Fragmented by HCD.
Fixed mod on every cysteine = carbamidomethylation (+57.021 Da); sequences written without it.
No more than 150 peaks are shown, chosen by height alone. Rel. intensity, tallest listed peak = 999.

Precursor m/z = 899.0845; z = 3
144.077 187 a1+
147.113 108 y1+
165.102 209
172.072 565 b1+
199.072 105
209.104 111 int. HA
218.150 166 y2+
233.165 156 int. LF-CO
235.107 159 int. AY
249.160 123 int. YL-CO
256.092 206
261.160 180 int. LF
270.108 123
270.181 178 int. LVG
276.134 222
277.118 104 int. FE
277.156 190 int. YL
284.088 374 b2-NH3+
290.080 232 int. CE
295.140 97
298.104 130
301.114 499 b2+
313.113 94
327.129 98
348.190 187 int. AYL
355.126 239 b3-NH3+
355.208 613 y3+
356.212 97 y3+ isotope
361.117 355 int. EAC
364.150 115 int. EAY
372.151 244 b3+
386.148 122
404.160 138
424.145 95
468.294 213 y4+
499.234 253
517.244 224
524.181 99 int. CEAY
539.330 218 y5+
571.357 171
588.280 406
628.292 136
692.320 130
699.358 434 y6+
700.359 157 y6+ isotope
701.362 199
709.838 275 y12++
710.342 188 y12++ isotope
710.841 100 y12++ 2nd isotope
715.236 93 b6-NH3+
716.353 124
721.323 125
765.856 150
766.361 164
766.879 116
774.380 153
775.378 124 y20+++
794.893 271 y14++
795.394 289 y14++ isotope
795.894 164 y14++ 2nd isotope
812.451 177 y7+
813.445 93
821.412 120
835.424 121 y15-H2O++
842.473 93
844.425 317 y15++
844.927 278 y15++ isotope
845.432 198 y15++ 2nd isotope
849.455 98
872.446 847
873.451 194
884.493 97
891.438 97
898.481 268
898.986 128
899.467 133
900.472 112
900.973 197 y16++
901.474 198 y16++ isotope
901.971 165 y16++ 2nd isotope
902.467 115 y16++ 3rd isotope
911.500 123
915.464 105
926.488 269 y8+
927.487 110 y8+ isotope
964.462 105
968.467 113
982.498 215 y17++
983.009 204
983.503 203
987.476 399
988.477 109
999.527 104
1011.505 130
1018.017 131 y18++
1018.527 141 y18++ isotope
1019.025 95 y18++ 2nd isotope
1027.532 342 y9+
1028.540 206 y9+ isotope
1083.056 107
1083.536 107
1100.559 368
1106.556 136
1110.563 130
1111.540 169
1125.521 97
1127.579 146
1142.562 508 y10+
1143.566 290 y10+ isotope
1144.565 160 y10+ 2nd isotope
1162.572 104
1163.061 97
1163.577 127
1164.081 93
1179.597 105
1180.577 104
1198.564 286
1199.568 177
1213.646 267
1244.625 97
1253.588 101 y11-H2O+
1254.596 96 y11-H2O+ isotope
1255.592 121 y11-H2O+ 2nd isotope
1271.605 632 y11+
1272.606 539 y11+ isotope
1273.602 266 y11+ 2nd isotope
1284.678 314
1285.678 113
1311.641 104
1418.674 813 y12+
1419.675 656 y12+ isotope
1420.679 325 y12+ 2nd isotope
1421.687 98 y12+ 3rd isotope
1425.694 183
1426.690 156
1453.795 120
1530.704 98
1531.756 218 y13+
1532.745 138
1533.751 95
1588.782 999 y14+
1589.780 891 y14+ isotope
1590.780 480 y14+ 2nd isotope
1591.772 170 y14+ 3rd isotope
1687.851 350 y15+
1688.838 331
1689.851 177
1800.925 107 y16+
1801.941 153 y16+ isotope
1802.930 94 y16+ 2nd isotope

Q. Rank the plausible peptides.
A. (carb)-QEACEAYLVGLFEDTNLCAIHAK 99%